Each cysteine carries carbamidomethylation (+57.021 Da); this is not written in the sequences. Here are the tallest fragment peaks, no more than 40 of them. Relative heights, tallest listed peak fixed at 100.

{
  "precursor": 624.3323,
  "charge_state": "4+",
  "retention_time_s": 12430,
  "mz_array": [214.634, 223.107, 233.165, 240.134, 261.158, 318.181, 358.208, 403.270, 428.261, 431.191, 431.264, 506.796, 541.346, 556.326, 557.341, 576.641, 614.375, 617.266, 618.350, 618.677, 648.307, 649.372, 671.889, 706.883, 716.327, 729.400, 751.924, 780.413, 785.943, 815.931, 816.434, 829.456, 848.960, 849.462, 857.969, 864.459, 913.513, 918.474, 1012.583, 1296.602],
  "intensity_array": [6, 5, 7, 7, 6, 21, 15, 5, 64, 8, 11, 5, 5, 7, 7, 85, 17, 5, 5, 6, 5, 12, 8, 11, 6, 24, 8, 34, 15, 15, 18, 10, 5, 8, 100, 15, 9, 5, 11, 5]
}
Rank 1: GLFIIDPDGVIM[Oxidation]HSTINNLPVGR (60%)
Measured neutral mass: 2493.300 Da
Peak identities:
- 214.634: y4 2+
- 318.181: b3
- 403.270: a4
- 428.261: y4
- 431.264: b4
- 541.346: y5
- 918.474: y17 2+

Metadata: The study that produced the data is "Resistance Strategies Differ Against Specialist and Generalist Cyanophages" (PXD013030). Sample conditions: organism: Synechococcus; treatment: cyanophage infection. The protein sample was treated with trypsin for digestion. Fragmentation was carried out by HCD, with Q Exactive as the instrument.